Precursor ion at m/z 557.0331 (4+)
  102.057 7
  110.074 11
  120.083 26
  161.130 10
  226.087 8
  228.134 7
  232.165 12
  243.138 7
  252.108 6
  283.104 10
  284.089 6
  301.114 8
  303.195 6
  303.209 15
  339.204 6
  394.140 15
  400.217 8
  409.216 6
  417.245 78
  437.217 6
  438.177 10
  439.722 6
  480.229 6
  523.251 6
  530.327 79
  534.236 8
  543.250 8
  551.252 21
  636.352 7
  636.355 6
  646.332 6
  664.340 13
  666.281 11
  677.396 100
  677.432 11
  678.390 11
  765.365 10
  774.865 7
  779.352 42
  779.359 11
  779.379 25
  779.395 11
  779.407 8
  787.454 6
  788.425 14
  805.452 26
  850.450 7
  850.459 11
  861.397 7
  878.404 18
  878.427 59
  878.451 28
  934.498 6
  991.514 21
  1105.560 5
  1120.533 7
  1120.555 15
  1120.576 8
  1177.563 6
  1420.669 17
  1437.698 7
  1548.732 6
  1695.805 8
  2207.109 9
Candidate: LESIGQRIAC[Carbamidomethyl]YQEFAAQLK
Estimated probability: 0.55
Other candidates: something else - 0.45
Neutral mass: 2224.103 Da
Marked peaks:
  102.057 7 (?)
  110.074 11 (?)
  120.083 26 (immonium F)
  161.130 10 (?)
  226.087 8 (?)
  228.134 7 (?)
  232.165 12 (?)
  243.138 7 (b2)
  252.108 6 (?)
  283.104 10 (?)
  284.089 6 (?)
  301.114 8 (?)
  303.195 6 (?)
  303.209 15 (?)
  339.204 6 (y6++)
  394.140 15 (?)
  400.217 8 (?)
  409.216 6 (?)
  417.245 78 (?)
  437.217 6 (?)
  438.177 10 (?)
  439.722 6 (?)
  480.229 6 (?)
  523.251 6 (?)
  530.327 79 (y5)
  534.236 8 (?)
  543.250 8 (?)
  551.252 21 (?)
  636.352 7 (?)
  636.355 6 (?)
  646.332 6 (b11++)
  664.340 13 (?)
  666.281 11 (?)
  677.396 100 (y6)
  677.432 11 (?)
  678.390 11 (?)
  765.365 10 (?)
  774.865 7 (b13++)
  779.352 42 (?)
  779.359 11 (?)
  779.379 25 (?)
  779.395 11 (?)
  779.407 8 (?)
  787.454 6 (?)
  788.425 14 (y7-H2O)
  805.452 26 (?)
  850.450 7 (?)
  850.459 11 (?)
  861.397 7 (?)
  878.404 18 (?)
  878.427 59 (?)
  878.451 28 (?)
  934.498 6 (y8)
  991.514 21 (?)
  1105.560 5 (?)
  1120.533 7 (?)
  1120.555 15 (?)
  1120.576 8 (?)
  1177.563 6 (?)
  1420.669 17 (?)
  1437.698 7 (?)
  1548.732 6 (b13)
  1695.805 8 (b14)
  2207.109 9 (?)

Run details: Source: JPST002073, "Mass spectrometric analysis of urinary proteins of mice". The sample material stems from Mus musculus. Mouse urinary proteins analysed by semiquantitative LC-MS/MS on a TripleTOF 5600. The sample: material: urine. Proteolytic enzyme: trypsin. The data come from TripleTOF 5600.